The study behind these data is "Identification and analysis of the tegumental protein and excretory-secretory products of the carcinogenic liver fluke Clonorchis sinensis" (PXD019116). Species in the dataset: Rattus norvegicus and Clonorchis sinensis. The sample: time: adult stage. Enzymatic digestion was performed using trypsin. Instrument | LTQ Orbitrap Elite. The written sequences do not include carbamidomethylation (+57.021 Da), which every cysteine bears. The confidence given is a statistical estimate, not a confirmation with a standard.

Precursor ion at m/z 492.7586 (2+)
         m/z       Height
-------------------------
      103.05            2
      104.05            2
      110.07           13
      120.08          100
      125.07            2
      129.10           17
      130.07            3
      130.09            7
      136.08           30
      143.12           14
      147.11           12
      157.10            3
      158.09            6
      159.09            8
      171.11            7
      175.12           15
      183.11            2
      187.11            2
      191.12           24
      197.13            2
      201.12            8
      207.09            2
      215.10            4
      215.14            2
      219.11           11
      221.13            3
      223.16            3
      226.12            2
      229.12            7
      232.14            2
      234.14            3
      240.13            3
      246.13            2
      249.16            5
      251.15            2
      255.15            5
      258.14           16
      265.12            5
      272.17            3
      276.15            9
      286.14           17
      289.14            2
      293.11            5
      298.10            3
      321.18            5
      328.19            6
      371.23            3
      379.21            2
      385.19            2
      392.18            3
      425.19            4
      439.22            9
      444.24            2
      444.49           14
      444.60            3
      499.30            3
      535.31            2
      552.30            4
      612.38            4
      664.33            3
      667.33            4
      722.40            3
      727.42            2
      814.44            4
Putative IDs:
1. FAVDLYEK, 99%
Chemical formula: C47H69N9O14
Monoisotopic mass: 983.4964 Da
Mass error: +6.3 ppm
Cleavages seen: 6 of 7
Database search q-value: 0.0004
Observed mass: 983.503 Da
Peak identities: y1 (147.11), y2 (276.15), y3 (439.22), y4 (552.30), y5 (667.33), b2 (219.11), y1-H2O (129.10), y1-NH3 (130.09), y2-H2O (258.14), a2 (191.12), internal AV-CO (143.12), internal AV (171.11), internal VD-CO (187.11), internal DL-CO (201.12), internal VD (215.10), internal DL (229.12), internal YE-CO (265.12), internal AVD (286.14), internal YE (293.11), internal VDL (328.19), internal DLY (392.18), imm(F) (120.08), imm(Y) (136.08)